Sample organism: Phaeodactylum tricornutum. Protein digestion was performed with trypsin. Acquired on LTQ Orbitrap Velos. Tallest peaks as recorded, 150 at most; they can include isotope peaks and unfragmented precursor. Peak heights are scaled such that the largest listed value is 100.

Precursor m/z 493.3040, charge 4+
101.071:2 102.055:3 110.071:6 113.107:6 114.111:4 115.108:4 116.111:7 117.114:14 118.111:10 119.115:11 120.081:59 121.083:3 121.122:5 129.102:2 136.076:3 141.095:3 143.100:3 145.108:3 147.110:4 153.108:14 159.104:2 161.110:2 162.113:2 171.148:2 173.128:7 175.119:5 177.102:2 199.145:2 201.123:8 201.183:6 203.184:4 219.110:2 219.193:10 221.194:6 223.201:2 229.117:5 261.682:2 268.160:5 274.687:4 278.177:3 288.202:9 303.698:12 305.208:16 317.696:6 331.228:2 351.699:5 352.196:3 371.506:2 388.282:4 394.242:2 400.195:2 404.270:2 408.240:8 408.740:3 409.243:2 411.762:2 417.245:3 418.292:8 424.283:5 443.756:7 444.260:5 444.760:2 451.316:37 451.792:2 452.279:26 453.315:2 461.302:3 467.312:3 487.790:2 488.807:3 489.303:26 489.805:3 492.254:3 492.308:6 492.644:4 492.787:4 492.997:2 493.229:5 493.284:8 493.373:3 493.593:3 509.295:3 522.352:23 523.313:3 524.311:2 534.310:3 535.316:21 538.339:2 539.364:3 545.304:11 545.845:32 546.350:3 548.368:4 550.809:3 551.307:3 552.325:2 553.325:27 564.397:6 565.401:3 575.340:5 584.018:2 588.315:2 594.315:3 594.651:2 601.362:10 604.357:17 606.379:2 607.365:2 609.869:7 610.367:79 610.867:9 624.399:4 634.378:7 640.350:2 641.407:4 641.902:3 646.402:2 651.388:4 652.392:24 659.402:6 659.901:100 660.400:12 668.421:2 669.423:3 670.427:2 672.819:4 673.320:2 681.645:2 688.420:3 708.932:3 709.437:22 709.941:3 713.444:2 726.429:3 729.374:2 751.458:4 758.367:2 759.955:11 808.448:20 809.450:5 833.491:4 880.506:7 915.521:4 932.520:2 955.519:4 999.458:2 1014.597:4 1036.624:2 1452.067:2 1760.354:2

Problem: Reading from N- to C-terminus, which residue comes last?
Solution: Arginine (R).

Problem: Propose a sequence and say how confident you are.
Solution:
1. [+304.2054]-FTVVELK[+304.2054]QELR, probability 99%

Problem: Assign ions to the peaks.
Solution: 101.071 (imm. Q), 102.055 (imm. E), 113.107 (reporter ion), 114.111 (reporter ion), 115.108 (reporter ion), 116.111 (reporter ion), 117.114 (reporter ion), 118.111 (reporter ion), 119.115 (reporter ion), 121.122 (reporter ion), 171.148 (VV-CO internal), 173.128 (TV-CO internal), 175.119 (y1), 199.145 (VV internal), 201.123 (TV internal), 229.117 (VE internal), 288.202 (y2), 417.245 (y3), 424.283 (a1), 452.279 (b1), 488.807 (parent-H2O++++), 489.303 (y5++), 489.805 (y5++ 13C), 535.316 (b2-H2O), 545.304 (y4), 545.845 (y6++), 546.350 (y6++ 13C), 553.325 (b2), 601.362 (y7-H2O++), 610.367 (y7++), 610.867 (y7++ 13C), 624.399 (a3), 634.378 (b3-H2O), 651.388 (y8-NH3++), 652.392 (b3), 659.901 (y8++), 660.400 (y8++ 13C), 709.437 (y9++), 709.941 (y9++ 13C), 713.444 (b7++), 751.458 (b4), 759.955 (y10++), 833.491 (b9-NH3++), 880.506 (b5)

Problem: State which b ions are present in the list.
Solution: b1, b2, b3, b4, b5 and b7.

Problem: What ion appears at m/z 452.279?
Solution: The signal at m/z 452.279 is annotated b1: the first residue (F), charge 1+.

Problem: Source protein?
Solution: Molybdate-anion transporter (PHATRDRAFT_42677, B7FP54), residues 75 to 85.